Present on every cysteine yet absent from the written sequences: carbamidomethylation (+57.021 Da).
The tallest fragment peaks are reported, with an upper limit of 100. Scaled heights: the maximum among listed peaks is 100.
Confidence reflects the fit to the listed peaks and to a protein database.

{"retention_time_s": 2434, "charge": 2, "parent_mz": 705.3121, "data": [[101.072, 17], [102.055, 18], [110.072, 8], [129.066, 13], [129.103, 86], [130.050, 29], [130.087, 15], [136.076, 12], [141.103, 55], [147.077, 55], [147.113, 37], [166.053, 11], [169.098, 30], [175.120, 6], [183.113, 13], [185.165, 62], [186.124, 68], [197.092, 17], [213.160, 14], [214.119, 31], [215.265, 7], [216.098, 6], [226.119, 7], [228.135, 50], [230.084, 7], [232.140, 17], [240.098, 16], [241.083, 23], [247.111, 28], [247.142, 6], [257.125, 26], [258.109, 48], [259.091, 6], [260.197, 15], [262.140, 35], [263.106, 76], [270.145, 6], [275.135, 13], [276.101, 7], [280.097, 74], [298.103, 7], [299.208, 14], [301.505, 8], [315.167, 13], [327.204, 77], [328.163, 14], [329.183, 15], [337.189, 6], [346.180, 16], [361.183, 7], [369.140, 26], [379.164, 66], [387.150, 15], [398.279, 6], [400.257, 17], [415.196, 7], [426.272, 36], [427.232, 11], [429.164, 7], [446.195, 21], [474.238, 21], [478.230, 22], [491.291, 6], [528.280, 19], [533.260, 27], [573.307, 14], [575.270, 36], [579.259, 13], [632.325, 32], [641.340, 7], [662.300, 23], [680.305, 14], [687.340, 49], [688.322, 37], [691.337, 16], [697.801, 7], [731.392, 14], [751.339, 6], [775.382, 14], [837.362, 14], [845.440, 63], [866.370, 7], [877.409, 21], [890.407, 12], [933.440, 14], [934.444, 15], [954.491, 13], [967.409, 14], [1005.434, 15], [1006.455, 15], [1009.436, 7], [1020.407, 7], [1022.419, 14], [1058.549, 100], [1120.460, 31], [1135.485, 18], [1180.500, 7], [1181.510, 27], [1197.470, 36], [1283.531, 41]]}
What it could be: {"LVDDTDATSNACK": "90%"}
Modifications: only the fixed ones; Chemical formula: C55H92N16O25S; Calculated monoisotopic mass: 1408.6140 Da; Error: -3.1 ppm; Cleavages seen: 7 of 12; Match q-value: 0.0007; Protein: Leptin receptor overlapping transcript-like 1 (LEPROTL1, A0A140T8I0); Location: 55-67; Neutral mass: 1408.610 Da
Explained peaks:
y(1)	147.113
y(5)	579.259
y(6)	680.305
y(7)	751.339
y(8)	866.370
y(9)	967.409
y(11)	1197.470
b(2)	213.160
y(1)-18	129.103
y(1)-17	130.087
y(6)-18	662.300
a(2)	185.165
Probably mixed in: KYDDDISPSEDK, 2+, precursor 706.31. Ions: y(2) 262.140, y(5) 575.270, y(7) 775.382, b(7) 837.362, y(8) 890.407, y(9) 1005.434, y(10) 1120.460, y(11) 1283.531

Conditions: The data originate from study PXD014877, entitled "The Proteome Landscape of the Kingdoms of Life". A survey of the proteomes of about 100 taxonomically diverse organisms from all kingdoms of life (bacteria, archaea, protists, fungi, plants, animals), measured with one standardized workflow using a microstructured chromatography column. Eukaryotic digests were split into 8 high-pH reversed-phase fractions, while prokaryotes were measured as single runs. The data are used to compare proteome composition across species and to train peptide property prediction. Conditions of this sample: organism: Gallus gallus; fraction: high-pH fraction 7. The proteins had been digested by trypsin. Data were collected with HCD fragmentation on Q Exactive.